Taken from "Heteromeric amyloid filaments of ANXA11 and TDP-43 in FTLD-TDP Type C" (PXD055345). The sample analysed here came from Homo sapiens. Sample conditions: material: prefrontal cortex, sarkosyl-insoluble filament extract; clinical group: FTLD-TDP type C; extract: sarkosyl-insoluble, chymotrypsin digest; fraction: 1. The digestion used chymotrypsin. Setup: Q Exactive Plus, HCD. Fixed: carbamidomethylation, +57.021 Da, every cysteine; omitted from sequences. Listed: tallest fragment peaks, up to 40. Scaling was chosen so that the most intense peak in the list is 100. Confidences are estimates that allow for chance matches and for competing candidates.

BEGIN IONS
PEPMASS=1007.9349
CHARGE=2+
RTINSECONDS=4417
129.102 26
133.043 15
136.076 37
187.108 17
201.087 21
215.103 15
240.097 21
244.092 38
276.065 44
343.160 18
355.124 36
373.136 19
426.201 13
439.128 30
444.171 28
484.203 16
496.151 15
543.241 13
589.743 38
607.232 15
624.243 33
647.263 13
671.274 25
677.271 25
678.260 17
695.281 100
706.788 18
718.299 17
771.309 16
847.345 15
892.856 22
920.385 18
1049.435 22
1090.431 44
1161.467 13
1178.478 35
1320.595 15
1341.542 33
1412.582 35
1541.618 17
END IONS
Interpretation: CDYGKAPGAEEYAQ[+0.9840]QDVL
Certainty: 0.98
Modifications: deamidation on Q14
Calculated mass: 2013.8626 Da
Mass error: -3.6 ppm
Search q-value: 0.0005
Protein: 2',3'-cyclic-nucleotide 3'-phosphodiesterase (CNP, P09543)
Residues: 257-274
Organism: Homo sapiens
Observed mass: 2013.855 Da
Residues the ladder does not order: C1-D2, P7-A9, Q15-D16, V17-L18
Fragment assignments:
133.04 a1
136.08 Imm-Y
187.11 DV-CO internal
201.09 AE internal
215.10 DV internal
244.09 QD internal
276.07 b2
343.16 QDV internal
373.14 Q[+0.9840]QD internal
439.13 b3
444.17 AQ[+0.9840]QD internal
484.20 PGAEE internal
496.15 b4
589.74 b11++
624.24 b5
647.26 PGAEEY internal
671.27 b12++
677.27 b6-H2O
678.26 b6-NH3
695.28 b6
706.79 b13++
771.31 b14++
892.86 b16++
920.39 b9
1049.44 b10
1178.48 b11
1320.60 y12
1341.54 b12
1412.58 b13
1541.62 b14